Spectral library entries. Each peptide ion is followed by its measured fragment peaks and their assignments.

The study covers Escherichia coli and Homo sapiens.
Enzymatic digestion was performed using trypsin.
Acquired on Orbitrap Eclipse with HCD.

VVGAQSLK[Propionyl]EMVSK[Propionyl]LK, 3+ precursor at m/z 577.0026
104.053|6(immonium M)  110.071|11  120.080|29  129.102|17(y1-H2O)  130.065|6  130.086|11(y1-NH3)
136.075|28  140.107|65  147.112|21(y1)  157.133|7  159.091|17  171.149|40(a2)
173.128|6  175.119|13  181.548|42  183.149|6  185.165|6  199.144|18(b2)
199.180|6  201.123|10  221.084|10  239.094|10  246.181|10  256.165|7(b3)
260.197|10(y2)  281.052|6  285.009|9  288.203|8  296.161|11  298.212|9
299.062|9  311.172|6  331.234|9  353.218|8  355.070|100  367.197|9
373.080|6  385.246|8(int(SLK[Propionyl]))  415.035|7  444.319|9(y3)  464.260|9  531.259|6
531.350|41(y4)  540.856|6  541.356|10  549.349|6  559.248|6  630.418|31(y5)
637.365|7(b7-H2O)  655.380|7(b7)  672.407|12  695.985|6  724.999|9  733.403|8
761.458|35(y6)  857.555|6  872.492|7(y7-H2O)  890.501|43(y7)  942.470|7  964.915|6
968.537|6(b9)  1074.625|22(y8)  1075.614|6  1274.741|9(y10)
P(correct): 90%

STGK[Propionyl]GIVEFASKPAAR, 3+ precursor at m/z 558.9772
116.071|20  120.081|62(immonium F)  129.102|48  140.107|80  143.081|22(int(AA))  143.118|15(int(GI-CO))
147.113|11  161.092|25(a2)  171.076|12(b2-H2O)  171.113|13(int(GI))  173.128|30  175.119|27(y1)
183.113|13  189.087|26(b2)  201.123|21(int(VE-CO))  207.113|24  216.134|11(int(SK))  228.134|27
229.118|15(int(VE))  234.145|10  235.108|11  242.150|30(int(GK[Propionyl]))  244.166|18  270.182|9(int(GIV))
299.172|23(int(GK[Propionyl]G))  355.235|10(int(K[Propionyl]GI))  414.246|75(y4)  424.244|24(y8++)  449.754|12  475.252|24
477.277|12(y13+++)  488.765|18(y9++)  502.249|22  530.295|13  538.299|46(y10++)  542.342|15(y5)
552.975|16(p-H2O+++)  553.307|18(p-NH3+++)  579.826|15  588.336|17  594.841|15(y11++)  623.352|100(y12++)
629.373|48(y6)  659.841|10  662.374|14  668.370|13  699.414|15  700.411|49(y7)
706.712|15  715.413|15(y13++)  717.354|13  743.923|45(y14++)  767.429|10  776.414|18
788.451|20  847.479|44(y8)  882.456|26  889.499|25  906.438|12  916.509|12
969.488|25  976.521|47(y9)  1075.588|38(y10)  1245.694|15(y12)
P(correct): 90%